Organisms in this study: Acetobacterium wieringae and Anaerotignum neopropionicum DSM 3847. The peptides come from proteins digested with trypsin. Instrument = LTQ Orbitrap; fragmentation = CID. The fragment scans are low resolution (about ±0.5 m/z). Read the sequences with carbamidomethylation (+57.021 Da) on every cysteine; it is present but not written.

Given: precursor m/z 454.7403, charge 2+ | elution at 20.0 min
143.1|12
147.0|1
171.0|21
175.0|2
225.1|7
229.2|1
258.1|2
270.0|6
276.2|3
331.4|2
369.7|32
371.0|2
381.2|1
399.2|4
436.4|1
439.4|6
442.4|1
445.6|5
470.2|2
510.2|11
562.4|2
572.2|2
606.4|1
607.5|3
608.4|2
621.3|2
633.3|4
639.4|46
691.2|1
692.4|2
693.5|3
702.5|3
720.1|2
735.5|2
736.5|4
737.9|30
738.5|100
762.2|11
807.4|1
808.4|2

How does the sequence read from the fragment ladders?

Neutral precursor mass: 907.466 Da, from m/z 454.7403 at charge 2+.

y ions, from the C-terminus, starting at water plus a proton (19.018):
y2 276.2: +257.2 = possibly A + W, or C(+57.02) + P, or E + K/Q, or R + T
y3 439.4: +163.2 = Y
y4 510.2: +70.8 = A
y5 639.4: +129.2 = E
y6 738.5: +99.1 = V
MH+ minus the last y ion: 170.0 = possibly A + V, or G + L/I

The b-ion series, read from the N-terminus, with a start of 1.007 (one proton):
b2 171.0: +170.0 = possibly A + V, or G + L/I
b3 270.0: +99.0 = V
b4 399.2: +129.2 = E
b5 470.2: +71.0 = A
b6 633.3: +163.1 = Y
b7 762.2: +128.9 = E
(MH+ - H2O) less the final b ion: 128.3 = K/Q

The steps fix <gap 170.0>VEAYE(K/Q), where a mass stands for residues that they leave open.

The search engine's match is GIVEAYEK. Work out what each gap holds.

The gap of 170.0 is GI, calculated 170.106.
Peptide mass: 907.465 Da (calculated).

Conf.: secure
Annotated peaks:
- 276.2: y2
- 439.4: y3
- 510.2: y4
- 639.4: y5
- 738.5: y6
- 369.7: y6^2
- 171.0: b2
- 270.0: b3
- 399.2: b4
- 470.2: b5
- 633.3: b6
- 762.2: b7
- 143.1: a2